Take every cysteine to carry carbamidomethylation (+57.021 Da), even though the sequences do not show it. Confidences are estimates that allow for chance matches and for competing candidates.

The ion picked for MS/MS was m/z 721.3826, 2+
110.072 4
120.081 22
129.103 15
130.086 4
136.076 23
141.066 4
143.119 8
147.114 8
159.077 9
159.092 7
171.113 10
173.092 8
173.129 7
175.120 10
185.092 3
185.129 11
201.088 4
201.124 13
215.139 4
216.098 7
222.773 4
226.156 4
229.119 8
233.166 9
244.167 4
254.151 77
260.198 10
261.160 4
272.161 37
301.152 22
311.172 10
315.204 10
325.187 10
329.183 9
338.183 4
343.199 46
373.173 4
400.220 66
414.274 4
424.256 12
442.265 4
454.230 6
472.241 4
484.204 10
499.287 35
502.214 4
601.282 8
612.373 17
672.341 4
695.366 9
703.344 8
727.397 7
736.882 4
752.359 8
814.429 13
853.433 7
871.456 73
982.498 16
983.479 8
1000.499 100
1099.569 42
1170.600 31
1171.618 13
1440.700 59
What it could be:
- GTIAVEGSDLVVN[Ammonia-loss]GK, 75%
- anything else, 25%
Fragment annotation: y1 +K 147.114; y3 +N[Ammonia-loss]G 301.152; y4 +V 400.220; y5 +V 499.287; y6 +L 612.373; y7 +D 727.397; y8 +S 814.429; y9 +G 871.456; y10 +E 1000.499; y11 +V 1099.569; y12 +A 1170.600; b2 +GT 159.077; b3 +I 272.161; b4 +A 343.199; b5 +V 442.265; y1-H2O 129.103; y1-NH3 130.086; y9-H2O 853.433; y10-H2O 982.498; y10-NH3 983.479; b2-H2O 141.066; b3-H2O 254.151; b4-H2O 325.187; b5-H2O 424.256; a3 244.167; a4 315.204; a5 414.274; internal AV-CO 143.119; internal AV 171.113; internal IA 185.129; internal VE-CO 201.124; internal TI 215.139; internal VE 229.119; internal VEGS 373.173

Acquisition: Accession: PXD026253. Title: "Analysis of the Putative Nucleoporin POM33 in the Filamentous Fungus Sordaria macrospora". Taxon: Sordaria macrospora. Proteins were proteolysed with trypsin. The measurements were made on Q Exactive HF. Processing: isotope clusters collapsed and converted to charge 1; other peaks left as measured.